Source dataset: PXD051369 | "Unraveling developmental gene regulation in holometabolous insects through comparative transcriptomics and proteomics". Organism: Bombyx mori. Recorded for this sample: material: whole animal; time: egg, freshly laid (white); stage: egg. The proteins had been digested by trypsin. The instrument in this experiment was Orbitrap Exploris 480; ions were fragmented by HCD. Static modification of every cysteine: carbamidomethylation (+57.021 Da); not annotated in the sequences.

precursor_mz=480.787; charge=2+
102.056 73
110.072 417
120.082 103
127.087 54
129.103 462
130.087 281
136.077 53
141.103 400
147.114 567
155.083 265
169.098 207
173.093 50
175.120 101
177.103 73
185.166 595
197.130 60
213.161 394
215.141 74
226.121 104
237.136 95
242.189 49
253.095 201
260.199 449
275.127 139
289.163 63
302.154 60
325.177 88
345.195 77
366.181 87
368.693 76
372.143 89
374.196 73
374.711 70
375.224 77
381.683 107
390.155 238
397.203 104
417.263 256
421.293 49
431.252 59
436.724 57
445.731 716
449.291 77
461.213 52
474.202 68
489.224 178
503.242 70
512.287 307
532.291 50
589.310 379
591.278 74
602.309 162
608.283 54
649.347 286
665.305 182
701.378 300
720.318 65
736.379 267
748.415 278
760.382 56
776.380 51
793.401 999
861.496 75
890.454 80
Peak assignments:
- a2, 185.166
- y1, 147.114
- y1-H2O, 129.103
- y2, 260.199
- imm(H), 110.072
- b2, 213.161
- y4, 512.287
- b6, 701.378
- y5, 649.347
- y1-NH3, 130.087
- y6, 748.415
- int(HHD), 390.155
- int(VHHD), 489.224
- y5(2+), 325.177
- int(HDI), 366.181
- y3, 375.224
- b4, 449.291
- y7, 861.496
- int(VHH), 374.196
- int(HHDI), 503.242
- y6(2+), 374.711
- y7(2+), 431.252
- y2-H2O, 242.189
- a4, 421.293
Interpretation: VLVHHDIK [near certain]
Calculated monoisotopic mass: 959.5553 Da
Bond coverage: 7 of 7
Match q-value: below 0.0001
From protein: Importin subunit alpha (101747136, A0A8R1WMV6)
Organism: Bombyx mori
Order not fixed by the main ion series: none
Looks chimeric with: APGFGDNRK (2+, m/z 481.25): b2 169.098, b3 226.121, y3 417.263, y4 532.291, y5 589.310, y6 736.379, y7 793.401, y8 890.454